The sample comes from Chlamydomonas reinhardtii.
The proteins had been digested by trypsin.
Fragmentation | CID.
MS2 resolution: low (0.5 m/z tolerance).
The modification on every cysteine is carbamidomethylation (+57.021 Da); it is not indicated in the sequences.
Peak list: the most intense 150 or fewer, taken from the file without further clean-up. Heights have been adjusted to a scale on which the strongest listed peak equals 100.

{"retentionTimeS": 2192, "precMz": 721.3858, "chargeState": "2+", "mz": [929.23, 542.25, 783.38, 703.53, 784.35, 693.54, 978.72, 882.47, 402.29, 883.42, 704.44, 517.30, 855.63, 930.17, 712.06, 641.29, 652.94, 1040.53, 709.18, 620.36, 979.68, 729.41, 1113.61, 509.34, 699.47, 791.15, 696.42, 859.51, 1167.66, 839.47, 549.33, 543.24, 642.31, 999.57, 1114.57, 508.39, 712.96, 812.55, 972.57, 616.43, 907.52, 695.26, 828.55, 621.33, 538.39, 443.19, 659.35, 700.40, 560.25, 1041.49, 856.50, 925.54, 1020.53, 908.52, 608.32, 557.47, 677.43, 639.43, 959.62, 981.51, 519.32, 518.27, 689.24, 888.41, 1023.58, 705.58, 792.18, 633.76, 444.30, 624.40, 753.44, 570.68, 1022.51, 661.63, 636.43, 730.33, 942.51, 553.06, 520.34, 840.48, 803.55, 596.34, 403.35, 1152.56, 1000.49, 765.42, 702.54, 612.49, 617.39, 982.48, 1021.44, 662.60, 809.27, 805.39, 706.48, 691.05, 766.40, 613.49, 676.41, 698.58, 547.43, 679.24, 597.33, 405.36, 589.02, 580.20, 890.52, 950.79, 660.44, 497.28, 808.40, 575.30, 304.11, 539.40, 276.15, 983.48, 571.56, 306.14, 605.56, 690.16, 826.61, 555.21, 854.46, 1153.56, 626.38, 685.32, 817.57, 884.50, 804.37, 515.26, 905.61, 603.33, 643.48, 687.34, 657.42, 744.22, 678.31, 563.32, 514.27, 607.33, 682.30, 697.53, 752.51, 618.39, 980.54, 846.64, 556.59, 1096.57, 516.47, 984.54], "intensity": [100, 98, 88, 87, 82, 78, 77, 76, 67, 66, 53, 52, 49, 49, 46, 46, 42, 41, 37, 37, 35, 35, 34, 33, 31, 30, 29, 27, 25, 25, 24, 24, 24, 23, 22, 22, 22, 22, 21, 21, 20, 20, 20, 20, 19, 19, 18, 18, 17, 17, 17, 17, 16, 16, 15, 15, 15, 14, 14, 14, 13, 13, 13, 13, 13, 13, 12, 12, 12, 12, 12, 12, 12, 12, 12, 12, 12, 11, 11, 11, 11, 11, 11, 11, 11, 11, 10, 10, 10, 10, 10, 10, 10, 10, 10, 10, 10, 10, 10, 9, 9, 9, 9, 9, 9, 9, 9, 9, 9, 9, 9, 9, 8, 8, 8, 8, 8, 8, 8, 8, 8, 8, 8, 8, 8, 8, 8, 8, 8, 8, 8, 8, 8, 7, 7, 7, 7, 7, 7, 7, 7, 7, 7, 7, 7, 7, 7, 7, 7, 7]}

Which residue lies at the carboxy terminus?
Lysine, written K.

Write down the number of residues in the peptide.
Peptide length = 15 residues.

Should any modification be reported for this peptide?
No, none to report.

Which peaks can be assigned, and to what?
* 402.29 = y4
* 517.30 = y5
* 712.06 = p-H2O^2
* 1040.53 = b11
* 729.41 = y7
* 1113.61 = y11
* 999.57 = y10
* 1114.57 = y11+i
* 616.43 = y6
* 907.52 = b10-H2O
* 828.55 = y8
* 443.19 = b5
* 1041.49 = b11+i
* 925.54 = b10
* 981.51 = y10-H2O
* 518.27 = y5+i
* 1023.58 = b11-NH3
* 1022.51 = b11-H2O
* 730.33 = y7+i
* 942.51 = y9
* 596.34 = b7-H2O
* 403.35 = y4+i
* 1000.49 = y10+i
* 617.39 = y6+i
* 982.48 = y10-H2O+i
* 685.32 = a8
* 1096.57 = y11-NH3

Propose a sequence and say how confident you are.
GTGINGNVLVDPSAK - 0.99